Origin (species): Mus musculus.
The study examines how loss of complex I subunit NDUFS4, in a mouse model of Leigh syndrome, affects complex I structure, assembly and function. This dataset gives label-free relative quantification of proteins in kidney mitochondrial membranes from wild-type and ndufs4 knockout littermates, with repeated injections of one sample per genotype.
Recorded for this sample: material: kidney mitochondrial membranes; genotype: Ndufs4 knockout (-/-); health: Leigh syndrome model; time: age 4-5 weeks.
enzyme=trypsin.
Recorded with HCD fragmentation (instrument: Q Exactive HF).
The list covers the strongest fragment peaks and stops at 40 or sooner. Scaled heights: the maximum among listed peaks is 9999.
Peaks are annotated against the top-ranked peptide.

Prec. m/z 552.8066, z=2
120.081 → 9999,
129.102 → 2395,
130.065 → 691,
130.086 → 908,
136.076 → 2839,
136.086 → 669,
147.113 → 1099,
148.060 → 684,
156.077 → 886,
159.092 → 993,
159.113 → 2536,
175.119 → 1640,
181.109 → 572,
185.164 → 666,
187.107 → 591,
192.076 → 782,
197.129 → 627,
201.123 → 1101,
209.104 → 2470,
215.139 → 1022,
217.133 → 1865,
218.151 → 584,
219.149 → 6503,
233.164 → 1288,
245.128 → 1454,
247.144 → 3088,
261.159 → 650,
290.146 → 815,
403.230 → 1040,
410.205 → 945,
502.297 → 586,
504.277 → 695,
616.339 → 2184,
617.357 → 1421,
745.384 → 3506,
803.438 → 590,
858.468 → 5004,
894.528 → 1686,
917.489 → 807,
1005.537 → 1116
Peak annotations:
mz,ion
290.146,y2
403.230,y3
502.297,y4
616.339,y5
745.384,y6
858.468,y7
1005.537,y8
247.144,b2
219.149,a2
233.164,internal-FL-CO
261.159,internal-FL
120.081,immonium F
ID: VFLENVIRD - near certain
Mods: none
Theoretical neutral mass: 1103.5975 Da
Precursor mass error: +1.0 ppm
Intensity explained: 52%
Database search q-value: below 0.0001